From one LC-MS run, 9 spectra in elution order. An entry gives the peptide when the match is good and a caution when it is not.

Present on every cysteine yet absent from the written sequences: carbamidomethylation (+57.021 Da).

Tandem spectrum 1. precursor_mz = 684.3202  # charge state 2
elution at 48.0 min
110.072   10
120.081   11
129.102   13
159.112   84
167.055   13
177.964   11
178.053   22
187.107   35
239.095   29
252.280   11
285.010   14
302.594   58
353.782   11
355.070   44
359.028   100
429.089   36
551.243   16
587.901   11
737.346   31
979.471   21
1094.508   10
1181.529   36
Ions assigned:
y4	551.243
y6 +SV	737.346
y8 +EI	979.471
y9 +D	1094.508
y10 +S	1181.529
b2 +SV	187.107
y1-H2O	129.102
a2	159.112
Possible sequences:
#1 SVSDEISVSW[Oxidation]DK (about even)

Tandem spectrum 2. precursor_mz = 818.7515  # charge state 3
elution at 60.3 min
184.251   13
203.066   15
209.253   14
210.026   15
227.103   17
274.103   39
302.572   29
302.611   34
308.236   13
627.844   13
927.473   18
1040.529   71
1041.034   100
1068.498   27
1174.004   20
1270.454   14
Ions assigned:
y17^2	927.473
y19^2 +PE	1040.529
b2 +SD	203.066
b3 +A	274.103
y19^2 iso1	1041.034
Possible sequences:
#1 SDAVPEATLAAPARVEEEVNLDR with an M+2 precursor (about even)

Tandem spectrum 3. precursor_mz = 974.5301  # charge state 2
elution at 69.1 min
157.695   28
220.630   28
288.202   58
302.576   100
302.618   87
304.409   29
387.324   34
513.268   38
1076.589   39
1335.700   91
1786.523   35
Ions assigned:
y2 +IR	288.202
y10	1076.589
y13 +STA	1335.700
b6	513.268
Possible sequences:
#1 AEAGLAVSTATTTASLVDIR with an M+1 precursor (about even)

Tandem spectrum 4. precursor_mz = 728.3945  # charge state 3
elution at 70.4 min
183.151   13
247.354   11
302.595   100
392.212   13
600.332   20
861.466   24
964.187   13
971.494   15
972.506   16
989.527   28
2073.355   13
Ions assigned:
y4	392.212
y8	861.466
y9 +Q	989.527
y11^2 +PI	600.332
y9-NH3	972.506
Possible sequences:
#1 GIVQNLSSPSPIQNLEIGTSK with an M+1 precursor (about even)

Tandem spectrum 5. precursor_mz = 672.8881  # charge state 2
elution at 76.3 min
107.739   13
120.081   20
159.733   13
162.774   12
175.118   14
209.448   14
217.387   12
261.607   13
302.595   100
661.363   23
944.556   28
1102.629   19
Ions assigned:
y1 +R	175.118
y5	661.363
y8 +GII	944.556
y10 +SA	1102.629
F immonium	120.081
Possible sequences:
#1 AAVSAGIIPFLER with an M+1 precursor (highly likely)

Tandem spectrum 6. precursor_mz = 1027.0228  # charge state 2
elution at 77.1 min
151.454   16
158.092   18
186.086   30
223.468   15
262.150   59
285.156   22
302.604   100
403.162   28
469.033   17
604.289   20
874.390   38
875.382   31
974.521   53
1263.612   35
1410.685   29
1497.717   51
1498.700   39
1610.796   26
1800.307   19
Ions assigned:
y2 +SR	262.150
y10	974.521
y13 +SSD	1263.612
y14 +F	1410.685
y15 +S	1497.717
y16 +L	1610.796
b2 +NA	186.086
b3 +V	285.156
a2	158.092
Possible sequences:
#1 NAVSALSFSSDGSLLAVGDSR (highly likely)

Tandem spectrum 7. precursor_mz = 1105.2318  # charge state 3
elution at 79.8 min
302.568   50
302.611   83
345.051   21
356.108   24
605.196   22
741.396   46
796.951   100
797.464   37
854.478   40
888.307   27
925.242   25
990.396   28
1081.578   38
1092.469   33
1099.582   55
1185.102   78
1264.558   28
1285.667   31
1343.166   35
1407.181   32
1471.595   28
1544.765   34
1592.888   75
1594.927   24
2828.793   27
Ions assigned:
y7	741.396
y8 +I	854.478
y15	1592.888
y15^2	796.951
y23^2	1185.102
y27^2	1407.181
Possible sequences:
#1 ILSGEEDSLGDTSTLSDPSVVDKIIATVHASR with an M+1 precursor (about even)

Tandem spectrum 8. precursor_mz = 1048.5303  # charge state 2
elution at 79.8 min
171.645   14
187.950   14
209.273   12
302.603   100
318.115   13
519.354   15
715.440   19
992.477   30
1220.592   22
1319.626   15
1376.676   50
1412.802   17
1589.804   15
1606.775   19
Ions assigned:
y8	992.477
y10 +LD	1220.592
y12 +GV	1376.676
Possible sequences:
#1 QTFLTQGVLDNVNDEVFR with an M+1 precursor (about even)

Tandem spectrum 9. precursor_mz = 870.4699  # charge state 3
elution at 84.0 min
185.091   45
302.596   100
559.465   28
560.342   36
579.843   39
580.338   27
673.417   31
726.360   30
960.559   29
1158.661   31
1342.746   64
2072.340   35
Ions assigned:
y6	560.342
y7 +L	673.417
y10 +SSL	960.559
y12 +PT	1158.661
y12^2	579.843
y14 +PS	1342.746
int PS	185.091
Possible sequences:
#1 LLNTPWPEDSLPSPTSSLLAVAATK with an M+1 precursor (about even)

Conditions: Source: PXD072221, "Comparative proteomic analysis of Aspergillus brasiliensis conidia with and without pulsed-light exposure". Organism: Aspergillus brasiliensis CBS 101740. Sample conditions: strain: CBS 101740; material: conidia; treatment: untreated control; dose: 0 J/cm2. Peptides were generated by digestion with trypsin. Instrument = Q Exactive HF.